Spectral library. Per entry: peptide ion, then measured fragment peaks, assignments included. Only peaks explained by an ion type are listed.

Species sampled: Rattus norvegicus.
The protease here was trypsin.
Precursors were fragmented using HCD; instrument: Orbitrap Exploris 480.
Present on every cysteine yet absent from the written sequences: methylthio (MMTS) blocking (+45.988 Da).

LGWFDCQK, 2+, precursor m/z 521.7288
120.081 (26) = imm(F)
129.102 (20) = y1-H2O
130.086 (7) = y1-NH3
143.118 (16) = a2
147.113 (20) = y1
159.092 (100) = imm(W)
171.113 (23) = b2
216.115 (6) = GW-CO internal
244.108 (18) = GW internal
258.145 (8) = y2-NH3
275.172 (8) = y2
424.168 (24) = y3
428.161 (29) = y6-NH3²⁺
539.194 (29) = y4
686.263 (79) = y5
872.342 (31) = y6
929.363 (84) = y7
Probability: 99%

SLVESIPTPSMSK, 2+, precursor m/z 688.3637
129.102 (6) = y1-H2O
147.113 (7) = y1
173.128 (29) = a2
201.123 (49) = b2
229.118 (11) = VE internal
298.140 (8) = VES-H2O internal
300.192 (16) = b3
316.150 (8) = VES internal
411.223 (5) = b4-H2O
429.234 (6) = b4
498.255 (10) = b5-H2O
516.264 (5) = b5
549.270 (32) = y5
650.315 (5) = y6
729.359 (11) = y7-H2O
747.370 (100) = y7
860.454 (10) = y8
947.486 (23) = y9
1076.526 (25) = y10
1175.595 (9) = y11
Probability: 99%

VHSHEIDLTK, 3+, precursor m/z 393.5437
110.071 (85) = imm(H)
129.102 (100) = y1-H2O
130.086 (50) = y1-NH3
147.113 (69) = y1
209.139 (15) = a2
225.098 (47) = HS internal
231.116 (16) = b4²⁺
237.135 (36) = b2
248.160 (54) = y2
295.637 (24) = b5²⁺
354.139 (18) = SHE internal
360.521 (60) = y9³⁺
361.246 (27) = y3
409.694 (58) = b7²⁺
461.225 (21) = b4
471.748 (38) = y8²⁺
476.272 (47) = y4
531.272 (20) = y9-H2O²⁺
540.278 (52) = y9²⁺
589.357 (34) = y5
590.263 (23) = b5
718.398 (30) = y6
818.379 (30) = b7
855.464 (15) = y7
Probability: 99%